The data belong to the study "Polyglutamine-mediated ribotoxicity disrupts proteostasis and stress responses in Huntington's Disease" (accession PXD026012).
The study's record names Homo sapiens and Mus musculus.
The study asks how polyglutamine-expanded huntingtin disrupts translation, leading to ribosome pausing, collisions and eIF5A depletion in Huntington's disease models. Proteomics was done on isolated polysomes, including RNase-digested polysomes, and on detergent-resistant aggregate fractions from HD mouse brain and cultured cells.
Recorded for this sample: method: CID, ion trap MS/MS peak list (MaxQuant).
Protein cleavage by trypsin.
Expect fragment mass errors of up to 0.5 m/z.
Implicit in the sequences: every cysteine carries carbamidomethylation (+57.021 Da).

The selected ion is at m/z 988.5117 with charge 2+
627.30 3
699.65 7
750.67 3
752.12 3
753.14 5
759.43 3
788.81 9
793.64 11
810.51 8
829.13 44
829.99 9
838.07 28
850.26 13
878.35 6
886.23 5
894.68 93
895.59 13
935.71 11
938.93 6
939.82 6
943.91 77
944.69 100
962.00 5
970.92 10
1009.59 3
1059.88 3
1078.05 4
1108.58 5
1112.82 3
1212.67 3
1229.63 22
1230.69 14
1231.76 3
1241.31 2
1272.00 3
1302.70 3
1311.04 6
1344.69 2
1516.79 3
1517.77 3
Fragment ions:
829.13	b15-H2O 2+
838.07	b15 2+
878.35	b7
894.68	b16 2+
943.91	b17 2+
1229.63	a10
1344.69	b11
1516.79	b13
1517.77	b13 isotope
Putative IDs:
- (+43.01)-VLPPNWKYESSTASALVA, probability 0.25